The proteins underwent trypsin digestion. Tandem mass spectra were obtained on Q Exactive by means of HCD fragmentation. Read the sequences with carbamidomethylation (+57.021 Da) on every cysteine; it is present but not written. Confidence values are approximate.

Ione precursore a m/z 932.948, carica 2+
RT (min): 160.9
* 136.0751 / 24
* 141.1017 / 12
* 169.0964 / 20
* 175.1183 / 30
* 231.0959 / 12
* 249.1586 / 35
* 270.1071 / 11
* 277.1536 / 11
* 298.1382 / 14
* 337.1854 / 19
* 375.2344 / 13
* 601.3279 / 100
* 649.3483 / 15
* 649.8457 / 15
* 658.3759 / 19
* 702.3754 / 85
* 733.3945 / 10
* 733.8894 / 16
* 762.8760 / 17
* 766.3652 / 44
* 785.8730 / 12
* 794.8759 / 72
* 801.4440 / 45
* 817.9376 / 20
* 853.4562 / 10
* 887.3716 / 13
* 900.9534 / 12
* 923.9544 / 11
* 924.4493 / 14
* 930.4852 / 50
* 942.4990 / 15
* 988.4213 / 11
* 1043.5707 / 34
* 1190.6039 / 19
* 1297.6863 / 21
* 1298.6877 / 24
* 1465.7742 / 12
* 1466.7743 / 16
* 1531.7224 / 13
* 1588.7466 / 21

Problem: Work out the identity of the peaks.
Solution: y1+ = 175.1183, y3+ = 375.2344, y5+ = 601.3279, y6+ = 702.3754, y7+ = 801.4440, y8+ = 930.4852, y9+ = 1043.5707, y10+ = 1190.6039, y13+ = 1531.7224, y13++ = 766.3652, y14+ = 1588.7466, y14++ = 794.8759, b2+ = 277.1536, y14-CH4SO++ = 762.8760, y14-H2O++ = 785.8730, a2+ = 249.1586, parent-CH4SO++ = 900.9534, internal-GPD = 270.1071, immonium Y = 136.0751

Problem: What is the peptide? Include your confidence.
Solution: YIGPDEM(+15.99)LEVTPESIR
Assignment confidence: confident

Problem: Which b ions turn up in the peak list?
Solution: b2.